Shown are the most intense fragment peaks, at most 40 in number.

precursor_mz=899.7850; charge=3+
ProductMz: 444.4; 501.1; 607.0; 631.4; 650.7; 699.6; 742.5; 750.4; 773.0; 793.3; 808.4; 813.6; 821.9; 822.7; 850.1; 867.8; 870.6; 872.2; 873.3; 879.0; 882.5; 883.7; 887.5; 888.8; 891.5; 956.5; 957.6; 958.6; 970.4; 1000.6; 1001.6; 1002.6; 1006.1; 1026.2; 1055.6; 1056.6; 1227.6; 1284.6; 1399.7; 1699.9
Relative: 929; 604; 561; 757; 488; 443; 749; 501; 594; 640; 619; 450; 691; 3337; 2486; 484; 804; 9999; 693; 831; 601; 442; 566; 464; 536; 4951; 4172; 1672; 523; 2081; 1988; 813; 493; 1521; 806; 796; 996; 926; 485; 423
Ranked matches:
1. [TMT6plex]-FN[Deamidated]EEHIPDSPFVVPVASPSGDAR (confidence 70%)
Precursor neutral mass: 2696.333 Da
Explained peaks: {"y10": 956.5, "y11": 1055.6, "b4": 750.4, "b5": 887.5, "b5(2+)": 444.4, "b6": 1000.6, "b6(2+)": 501.1, "b8(2+)": 607.0, "b12(2+)": 821.9, "y8-H2O": 742.5, "y13-NH3": 1284.6, "b5-NH3": 870.6}

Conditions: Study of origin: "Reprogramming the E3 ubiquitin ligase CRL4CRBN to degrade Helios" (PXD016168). Sample source (organism): Homo sapiens. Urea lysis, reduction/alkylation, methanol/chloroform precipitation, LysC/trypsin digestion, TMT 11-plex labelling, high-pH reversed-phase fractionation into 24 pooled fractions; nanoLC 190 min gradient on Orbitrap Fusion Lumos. Experimental condition: run type: fraction series; strain: Jurkat; material: cells; health: T-cell acute lymphoblastic leukemia cell line; time: 4 hours; tmt channels: vehicle (DMSO) x3, ALV1 1 µM, ALV2 1 µM; fraction: 16. Cleavage enzyme: trypsin. Acquisition: CID on Orbitrap Fusion Lumos. Low-resolution MS/MS; allow 0.5 m/z on fragment masses.